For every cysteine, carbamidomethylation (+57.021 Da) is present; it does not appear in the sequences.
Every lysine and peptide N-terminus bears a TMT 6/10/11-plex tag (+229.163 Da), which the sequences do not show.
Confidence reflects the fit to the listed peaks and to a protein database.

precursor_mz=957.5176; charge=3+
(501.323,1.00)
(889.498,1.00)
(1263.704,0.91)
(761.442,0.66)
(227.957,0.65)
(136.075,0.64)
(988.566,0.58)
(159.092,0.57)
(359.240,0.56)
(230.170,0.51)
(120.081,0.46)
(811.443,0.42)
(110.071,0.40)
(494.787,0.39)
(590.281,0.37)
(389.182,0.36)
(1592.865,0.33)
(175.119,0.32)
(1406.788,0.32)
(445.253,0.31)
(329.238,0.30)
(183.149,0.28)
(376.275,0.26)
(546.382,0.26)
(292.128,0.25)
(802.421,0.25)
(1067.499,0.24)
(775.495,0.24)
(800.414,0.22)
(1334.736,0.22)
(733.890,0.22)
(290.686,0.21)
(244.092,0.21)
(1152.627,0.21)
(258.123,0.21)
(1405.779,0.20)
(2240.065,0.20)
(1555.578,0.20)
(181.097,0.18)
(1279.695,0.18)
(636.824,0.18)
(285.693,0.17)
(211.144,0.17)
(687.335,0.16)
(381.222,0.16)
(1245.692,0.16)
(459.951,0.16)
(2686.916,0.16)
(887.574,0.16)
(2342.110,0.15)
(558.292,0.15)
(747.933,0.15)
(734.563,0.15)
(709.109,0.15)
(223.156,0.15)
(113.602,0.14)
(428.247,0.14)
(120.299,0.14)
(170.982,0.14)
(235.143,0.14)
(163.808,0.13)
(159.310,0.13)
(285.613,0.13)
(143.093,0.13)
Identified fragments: y1 at 175.12, y3 at 359.24, y7 at 811.44, y11 at 1263.70, y12 at 1334.74, y13 at 1405.78, b1 at 329.24, b3 at 501.32, b5 at 761.44, b6 at 889.50, b7 at 988.57, b9 at 1279.70, y11-H2O at 1245.69, internal PI-CO at 183.15, internal PI at 211.14, internal WA at 258.12, internal YQ at 292.13, internal PYQ at 389.18, imm H at 110.07, imm Y at 136.08, imm W at 159.09, cleaved tag at 230.17, y13 M+1 at 1406.79
Call: VATPYQVYQWAAPILEHTVDAIR (confidence 99%)
Modifications: only the fixed ones | Molecular formula: C131[13C]4H205N32[15N]O36 | Theoretical neutral mass: 2869.5330 Da | Precursor mass error: -0.7 ppm | Bond coverage: 12 of 22 | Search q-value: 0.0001 | Protein match: Protein clueless (clu, A1ZAB5) | Species: Drosophila melanogaster

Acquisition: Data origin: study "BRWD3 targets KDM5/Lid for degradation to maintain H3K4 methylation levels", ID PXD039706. The sample material stems from Drosophila melanogaster. Sample conditions: material: embryos; time: 18-24 h after egg laying; extract: anti-HA immunoprecipitation; mixed conditions: BRWD3-HA IP and Oregon-R control IP, 3 replicates each. Protease for the digest: trypsin. The mass spectrometer used was Orbitrap Fusion, with HCD as the fragmentation method.